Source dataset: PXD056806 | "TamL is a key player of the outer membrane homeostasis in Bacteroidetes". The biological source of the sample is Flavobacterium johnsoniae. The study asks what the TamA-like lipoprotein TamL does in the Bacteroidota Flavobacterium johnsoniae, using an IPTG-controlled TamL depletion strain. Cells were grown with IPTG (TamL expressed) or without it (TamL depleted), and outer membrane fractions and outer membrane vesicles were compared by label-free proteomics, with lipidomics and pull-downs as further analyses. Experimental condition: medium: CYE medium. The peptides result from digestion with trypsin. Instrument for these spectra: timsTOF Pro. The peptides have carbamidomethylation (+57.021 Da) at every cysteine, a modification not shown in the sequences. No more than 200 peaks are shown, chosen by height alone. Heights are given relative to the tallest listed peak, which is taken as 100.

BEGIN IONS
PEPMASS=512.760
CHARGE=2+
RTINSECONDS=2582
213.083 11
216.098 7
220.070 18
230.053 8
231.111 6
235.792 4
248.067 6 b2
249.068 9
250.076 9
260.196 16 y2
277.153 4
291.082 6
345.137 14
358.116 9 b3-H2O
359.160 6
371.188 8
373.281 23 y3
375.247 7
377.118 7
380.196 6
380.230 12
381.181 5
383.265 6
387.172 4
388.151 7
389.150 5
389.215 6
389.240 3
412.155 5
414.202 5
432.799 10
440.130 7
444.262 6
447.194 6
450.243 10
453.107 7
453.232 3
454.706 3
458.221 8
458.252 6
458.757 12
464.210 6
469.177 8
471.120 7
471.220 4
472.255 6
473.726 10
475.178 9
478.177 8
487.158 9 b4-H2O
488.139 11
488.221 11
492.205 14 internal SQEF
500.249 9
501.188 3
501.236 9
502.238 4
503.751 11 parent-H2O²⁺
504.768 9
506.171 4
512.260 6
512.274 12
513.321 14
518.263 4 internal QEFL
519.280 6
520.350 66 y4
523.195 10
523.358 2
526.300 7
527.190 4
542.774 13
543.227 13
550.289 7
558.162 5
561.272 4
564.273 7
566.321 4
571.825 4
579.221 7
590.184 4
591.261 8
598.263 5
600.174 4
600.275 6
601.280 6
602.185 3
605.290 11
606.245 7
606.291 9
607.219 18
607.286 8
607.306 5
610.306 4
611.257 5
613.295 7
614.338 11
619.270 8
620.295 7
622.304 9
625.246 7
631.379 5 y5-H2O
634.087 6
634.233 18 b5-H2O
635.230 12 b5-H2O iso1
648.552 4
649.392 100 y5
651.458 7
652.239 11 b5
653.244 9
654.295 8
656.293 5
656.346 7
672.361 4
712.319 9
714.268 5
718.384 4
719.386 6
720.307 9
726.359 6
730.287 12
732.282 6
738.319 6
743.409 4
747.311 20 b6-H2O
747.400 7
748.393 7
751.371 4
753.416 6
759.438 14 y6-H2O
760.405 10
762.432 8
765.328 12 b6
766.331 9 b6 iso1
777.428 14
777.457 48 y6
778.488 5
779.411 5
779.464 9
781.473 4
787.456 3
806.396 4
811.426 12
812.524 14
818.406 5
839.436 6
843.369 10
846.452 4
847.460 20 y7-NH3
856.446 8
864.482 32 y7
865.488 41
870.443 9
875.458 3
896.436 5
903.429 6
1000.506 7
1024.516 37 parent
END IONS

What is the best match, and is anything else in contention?
  CSQEFLLK (0.99)

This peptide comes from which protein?
DNA polymerase III subunit gamma/tau (dnaX, A0A1M5UIV5), residues 310 to 317.